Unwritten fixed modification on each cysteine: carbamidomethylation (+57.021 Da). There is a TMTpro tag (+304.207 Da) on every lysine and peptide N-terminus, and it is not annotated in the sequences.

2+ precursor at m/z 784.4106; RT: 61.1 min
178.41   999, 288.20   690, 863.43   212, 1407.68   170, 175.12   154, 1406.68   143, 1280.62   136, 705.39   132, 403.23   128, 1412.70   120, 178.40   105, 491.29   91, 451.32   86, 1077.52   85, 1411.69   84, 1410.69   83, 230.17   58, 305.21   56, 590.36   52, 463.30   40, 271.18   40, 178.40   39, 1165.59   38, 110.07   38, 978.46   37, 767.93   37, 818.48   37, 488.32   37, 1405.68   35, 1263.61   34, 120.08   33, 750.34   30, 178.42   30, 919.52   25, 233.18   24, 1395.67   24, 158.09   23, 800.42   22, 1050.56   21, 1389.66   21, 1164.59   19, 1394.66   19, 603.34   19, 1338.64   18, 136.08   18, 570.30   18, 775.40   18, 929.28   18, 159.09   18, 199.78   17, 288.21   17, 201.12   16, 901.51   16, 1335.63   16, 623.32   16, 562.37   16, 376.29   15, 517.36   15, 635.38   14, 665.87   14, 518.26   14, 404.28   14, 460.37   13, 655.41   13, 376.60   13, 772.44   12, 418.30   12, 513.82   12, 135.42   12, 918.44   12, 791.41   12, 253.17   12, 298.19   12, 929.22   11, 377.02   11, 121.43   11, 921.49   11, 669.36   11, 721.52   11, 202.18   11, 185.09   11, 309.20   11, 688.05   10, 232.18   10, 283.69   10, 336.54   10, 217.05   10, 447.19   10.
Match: WVDLTMDDIR 99%
Calculated monoisotopic mass: 1566.8037 Da | Intensity explained: 43% | Bonds covered: 9 of 9 | Source protein: Phosphatidylinositol transfer protein alpha isoform (PITPNA, Q00169) | Residues: 235-244 | Measured neutral mass: 1566.807 Da | Order taken from the database: none
Annotation:
288.20: y2
863.43: y7
175.12: y1
1280.62: b8
705.39: b3
403.23: y3
491.29: b1
1077.52: y9
305.21: intact tag
590.36: b2
463.30: a1
271.18: y2-NH3
1165.59: b7
978.46: y8
818.48: b4
750.34: y6
919.52: b5
158.09: y1-NH3
1050.56: b6
775.40: p-H2O²⁺
159.09: Imm-W
901.51: b5-H2O
562.37: a2
518.26: y4

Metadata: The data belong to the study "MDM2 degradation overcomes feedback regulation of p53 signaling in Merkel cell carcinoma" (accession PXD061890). Species of origin: Homo sapiens. Digestion enzyme: trypsin. Fragment spectra were generated by HCD and measured on Orbitrap Fusion Lumos.